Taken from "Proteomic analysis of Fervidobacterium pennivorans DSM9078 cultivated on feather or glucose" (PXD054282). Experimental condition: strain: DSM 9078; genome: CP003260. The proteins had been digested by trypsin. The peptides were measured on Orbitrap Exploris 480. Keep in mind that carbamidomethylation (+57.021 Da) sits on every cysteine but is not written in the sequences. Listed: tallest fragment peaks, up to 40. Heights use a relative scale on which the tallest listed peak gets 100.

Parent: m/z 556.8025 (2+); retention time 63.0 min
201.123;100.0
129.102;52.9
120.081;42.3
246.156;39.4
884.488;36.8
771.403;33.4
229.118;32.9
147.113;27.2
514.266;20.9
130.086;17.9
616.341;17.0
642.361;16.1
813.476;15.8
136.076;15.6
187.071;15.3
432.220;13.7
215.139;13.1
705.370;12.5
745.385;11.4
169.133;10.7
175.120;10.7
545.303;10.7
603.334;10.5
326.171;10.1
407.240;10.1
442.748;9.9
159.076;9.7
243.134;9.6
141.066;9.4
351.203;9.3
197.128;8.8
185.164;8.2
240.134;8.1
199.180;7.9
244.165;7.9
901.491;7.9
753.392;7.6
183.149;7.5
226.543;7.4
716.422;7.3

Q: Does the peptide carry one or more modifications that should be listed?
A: No modification to report.

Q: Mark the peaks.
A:
- a2, 201.123
- y1-18, 129.102
- imm F, 120.081
- y7, 884.488
- y6, 771.403
- b2, 229.118
- y1, 147.113
- y4, 514.266
- y1-17, 130.086
- y5, 642.361
- imm Y, 136.076
- int LE-28, 215.139
- y7^2+, 442.748
- int LE, 243.134
- y3, 351.203
- y6-18, 753.392

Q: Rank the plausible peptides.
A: DLLEKYGFK
Estimated confidence: very strong

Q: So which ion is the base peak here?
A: m/z 201.123 is due to a2, that is, the first 2 residues (DL), charge 1+, minus CO.

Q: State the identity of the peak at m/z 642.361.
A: The ion at m/z 642.361 is y5, corresponding to the last 5 residues (KYGFK), charge 1+.

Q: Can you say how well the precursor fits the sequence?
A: Referenced to the computed m/z of 556.8030, the error is -0.8 ppm.

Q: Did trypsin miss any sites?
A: The sequence shows 1: after K5.